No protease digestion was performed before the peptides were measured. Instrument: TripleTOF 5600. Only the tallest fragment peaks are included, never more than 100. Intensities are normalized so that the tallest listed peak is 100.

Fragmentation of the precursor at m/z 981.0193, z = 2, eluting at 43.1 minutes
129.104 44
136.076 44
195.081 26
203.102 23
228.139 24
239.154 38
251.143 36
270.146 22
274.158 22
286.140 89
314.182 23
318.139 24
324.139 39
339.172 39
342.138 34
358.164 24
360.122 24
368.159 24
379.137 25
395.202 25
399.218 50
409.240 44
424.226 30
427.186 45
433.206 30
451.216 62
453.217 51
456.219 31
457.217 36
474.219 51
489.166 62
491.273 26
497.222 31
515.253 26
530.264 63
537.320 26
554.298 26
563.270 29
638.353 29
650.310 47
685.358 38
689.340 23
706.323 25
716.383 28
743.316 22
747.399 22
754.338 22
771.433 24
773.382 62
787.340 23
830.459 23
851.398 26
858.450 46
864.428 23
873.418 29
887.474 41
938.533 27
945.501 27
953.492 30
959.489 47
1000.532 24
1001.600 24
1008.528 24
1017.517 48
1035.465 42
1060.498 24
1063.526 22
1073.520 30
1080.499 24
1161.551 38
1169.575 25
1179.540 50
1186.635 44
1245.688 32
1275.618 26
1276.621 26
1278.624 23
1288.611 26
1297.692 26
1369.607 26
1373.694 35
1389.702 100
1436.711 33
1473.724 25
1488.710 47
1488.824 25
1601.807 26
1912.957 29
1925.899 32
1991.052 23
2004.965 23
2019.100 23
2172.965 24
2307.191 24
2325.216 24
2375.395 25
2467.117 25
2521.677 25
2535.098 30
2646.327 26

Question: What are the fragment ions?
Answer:
1245.688,y11
716.383,y12^2
286.140,b3
399.218,b4
530.264,b5
773.382,b7
1179.540,b10
1276.621,b11
1389.702,b12
1488.710,b13
858.450,b15^2
228.139,y2-H2O
1161.551,b10-H2O
129.104,a2
136.076,Imm-Y

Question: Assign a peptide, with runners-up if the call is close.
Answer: VGEIMWGYKDPLVNLIN, probability 99%

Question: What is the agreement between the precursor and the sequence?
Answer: The expected m/z is 981.0137, making the error +5.7 ppm.

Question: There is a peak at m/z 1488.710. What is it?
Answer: Ion b13 is the peak at m/z 1488.710: the first 13 residues (VGEIMWGYKDPLV), charge 1+.

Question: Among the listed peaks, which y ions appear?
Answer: y11 and y12.